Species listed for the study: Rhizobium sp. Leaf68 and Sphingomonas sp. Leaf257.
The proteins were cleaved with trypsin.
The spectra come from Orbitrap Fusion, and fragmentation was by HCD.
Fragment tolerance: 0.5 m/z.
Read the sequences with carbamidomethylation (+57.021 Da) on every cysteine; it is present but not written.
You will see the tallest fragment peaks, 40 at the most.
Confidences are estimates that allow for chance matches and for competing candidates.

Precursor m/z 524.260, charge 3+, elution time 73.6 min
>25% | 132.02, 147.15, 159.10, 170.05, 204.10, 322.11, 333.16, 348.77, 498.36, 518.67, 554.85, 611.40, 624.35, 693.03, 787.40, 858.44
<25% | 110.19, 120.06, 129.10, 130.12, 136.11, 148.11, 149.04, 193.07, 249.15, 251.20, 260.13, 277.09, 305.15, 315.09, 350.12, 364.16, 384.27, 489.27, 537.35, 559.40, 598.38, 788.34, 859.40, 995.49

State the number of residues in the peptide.
Peptide length = 13 residues.

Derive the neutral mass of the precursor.
1569.758 Da, i.e. (m/z − 1.00728) × 3.

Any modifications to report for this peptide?
Modifications to report: none.

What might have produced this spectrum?
WYIIHAYSGFEGK (confident, 99%)

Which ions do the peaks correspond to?
147.15 -> y1, 204.10 -> y2, 333.16 -> y3, 537.35 -> y5, 624.35 -> y6, 787.40 -> y7, 858.44 -> y8, 995.49 -> y9, 498.36 -> y9 2+, 554.85 -> y10 2+, 611.40 -> y11 2+, 693.03 -> y12 2+, 350.12 -> b2, 129.10 -> y1-H2O, 489.27 -> y9-H2O 2+, 322.11 -> a2, 518.67 -> precursor-H2O 3+, 110.19 -> imm(H), 120.06 -> imm(F), 136.11 -> imm(Y), 159.10 -> imm(W), 788.34 -> y7 isotope, 859.40 -> y8 isotope

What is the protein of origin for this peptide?
Transcription termination/antitermination protein NusG (nusG, A0ABU5LRY9, Sphingomonas sanguinis), residues 4 to 16 (not unique: other genes encoding it, 1).

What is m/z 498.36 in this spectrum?
The ion at m/z 498.36 is y9 2+, corresponding to the last 9 residues (HAYSGFEGK), charge 2+.